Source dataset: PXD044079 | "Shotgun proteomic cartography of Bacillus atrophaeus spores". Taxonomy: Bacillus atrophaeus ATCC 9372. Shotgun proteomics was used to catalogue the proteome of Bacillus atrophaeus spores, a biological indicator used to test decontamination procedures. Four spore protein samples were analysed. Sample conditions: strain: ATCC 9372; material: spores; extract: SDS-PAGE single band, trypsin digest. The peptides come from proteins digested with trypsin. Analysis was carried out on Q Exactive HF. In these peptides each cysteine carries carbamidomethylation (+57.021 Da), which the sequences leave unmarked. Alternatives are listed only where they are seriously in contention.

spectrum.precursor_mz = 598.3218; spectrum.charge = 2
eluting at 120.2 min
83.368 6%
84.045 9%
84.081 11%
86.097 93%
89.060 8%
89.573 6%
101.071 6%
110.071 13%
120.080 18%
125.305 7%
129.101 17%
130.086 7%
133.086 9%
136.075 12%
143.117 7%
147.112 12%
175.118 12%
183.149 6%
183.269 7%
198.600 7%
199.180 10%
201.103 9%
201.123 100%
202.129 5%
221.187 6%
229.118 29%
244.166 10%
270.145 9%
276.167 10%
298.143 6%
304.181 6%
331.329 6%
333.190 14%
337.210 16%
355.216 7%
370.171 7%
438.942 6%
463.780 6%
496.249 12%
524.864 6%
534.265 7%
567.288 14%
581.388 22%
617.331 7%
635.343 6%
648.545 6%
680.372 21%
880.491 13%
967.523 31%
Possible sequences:
1. DLSSILAYWK (0.99)
Modifications: none
Chemical formula: C57H86N12O16
Share of listed intensity explained: 59%
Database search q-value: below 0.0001
Measured neutral mass: 1194.629 Da
Order not shown by the fragments: D1-L2, S4-I5
Ion assignments: 84.081: imm K-NH3, 86.097: imm L/I, 129.101: y1-H2O, 130.086: y1-NH3, 136.075: imm Y, 147.112: y1, 201.123: a2, 229.118: b2, 298.143: b3-H2O, 333.190: y2, 496.249: y3, 534.265: int(LAYW), 567.288: y4, 680.372: y5, 880.491: y7, 967.523: y8